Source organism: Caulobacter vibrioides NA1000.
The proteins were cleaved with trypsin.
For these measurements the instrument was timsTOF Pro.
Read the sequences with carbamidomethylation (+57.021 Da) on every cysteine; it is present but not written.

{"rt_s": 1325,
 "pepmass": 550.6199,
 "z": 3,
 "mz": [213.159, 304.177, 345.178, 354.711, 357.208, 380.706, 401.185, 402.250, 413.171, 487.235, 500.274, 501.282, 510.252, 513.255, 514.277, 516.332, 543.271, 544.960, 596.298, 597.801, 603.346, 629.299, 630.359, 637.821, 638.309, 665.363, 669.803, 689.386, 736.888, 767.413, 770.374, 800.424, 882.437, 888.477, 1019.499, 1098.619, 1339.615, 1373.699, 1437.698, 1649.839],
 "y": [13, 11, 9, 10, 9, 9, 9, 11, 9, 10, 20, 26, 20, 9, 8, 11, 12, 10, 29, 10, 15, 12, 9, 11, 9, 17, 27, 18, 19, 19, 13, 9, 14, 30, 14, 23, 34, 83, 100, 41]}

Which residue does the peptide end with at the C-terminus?
The residue is arginine (R).

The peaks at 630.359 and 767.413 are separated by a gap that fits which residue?
Gap: 137.054 | Match: histidine (H) | Residue mass: 137.059

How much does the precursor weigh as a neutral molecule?
The m/z less the proton mass (1.00728), all multiplied by 3, is 1648.838 Da.

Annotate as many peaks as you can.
{"402.250": "y3 +VQR", "630.359": "y5 +DL", "767.413": "y6 +H", "882.437": "y7 +D", "1019.499": "y8 +H", "510.252": "y8++", "596.298": "y10++ +AT", "669.803": "y11++ +M(+15.99)", "1437.698": "y12 +V", "213.159": "b2 +IV", "1649.839": "prec"}

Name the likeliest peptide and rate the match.
IVVM(+15.99)ATHDHDLVQR - near certain, 99%

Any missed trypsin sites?
None were missed.

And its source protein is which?
ABC-type polysaccharide/polyol phosphate transport system, ATPase component (CCNA_00670, A0A0H3C5B4), residues 206 to 219.